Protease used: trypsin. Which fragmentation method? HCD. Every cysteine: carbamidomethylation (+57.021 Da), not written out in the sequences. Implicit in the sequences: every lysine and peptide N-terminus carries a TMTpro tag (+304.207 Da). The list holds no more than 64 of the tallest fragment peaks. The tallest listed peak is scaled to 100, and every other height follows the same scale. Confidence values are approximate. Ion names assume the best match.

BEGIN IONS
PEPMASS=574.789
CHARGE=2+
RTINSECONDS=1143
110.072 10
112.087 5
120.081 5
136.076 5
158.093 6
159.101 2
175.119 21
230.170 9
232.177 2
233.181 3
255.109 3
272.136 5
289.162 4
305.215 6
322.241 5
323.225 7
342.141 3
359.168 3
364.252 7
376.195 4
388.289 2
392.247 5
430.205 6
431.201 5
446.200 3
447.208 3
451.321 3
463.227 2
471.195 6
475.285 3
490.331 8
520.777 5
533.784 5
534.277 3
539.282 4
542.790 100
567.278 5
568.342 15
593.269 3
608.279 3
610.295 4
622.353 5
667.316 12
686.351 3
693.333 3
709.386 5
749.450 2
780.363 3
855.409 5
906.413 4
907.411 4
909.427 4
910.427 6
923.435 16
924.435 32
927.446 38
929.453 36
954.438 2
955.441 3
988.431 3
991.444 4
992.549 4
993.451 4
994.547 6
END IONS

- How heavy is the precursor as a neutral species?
  (m/z − 1.00728) × 2 = 1147.563 Da.

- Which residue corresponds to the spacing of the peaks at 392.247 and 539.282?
  That is a gap of 147.035, so it matches methionine (M) with oxidation (residue mass 147.035).

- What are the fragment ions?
  * 112.09 = R-NH3 immonium
* 120.08 = F immonium
* 158.09 = y1-NH3
* 175.12 = y1
* 272.14 = y2-NH3
* 289.16 = y2
* 305.22 = tag ion
* 359.17 = y3-NH3
* 364.25 = a1
* 376.20 = y3
* 392.25 = b1
* 446.20 = y4-NH3
* 463.23 = y4
* 475.29 = b2-CH4SO
* 539.28 = b2
* 542.79 = p-CH4SO++
* 593.27 = y5-NH3
* 610.30 = y5
* 622.35 = b3-CH4SO
* 686.35 = b3
* 693.33 = y6-CH4SO
* 709.39 = b4-CH4SO

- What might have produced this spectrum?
  SM[Oxidation]FSSNR (confidence 99%)

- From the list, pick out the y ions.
  y1, y2, y3, y4 and y5.

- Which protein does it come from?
  Histone-lysine N-methyltransferase EZH2 (EZH2, Q15910, Homo sapiens), residues 40 to 46.

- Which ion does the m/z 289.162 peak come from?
  Peak m/z 289.162 -> y2: the last 2 residues (NR), charge 1+.

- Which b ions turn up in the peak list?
  b1, b2 and b3.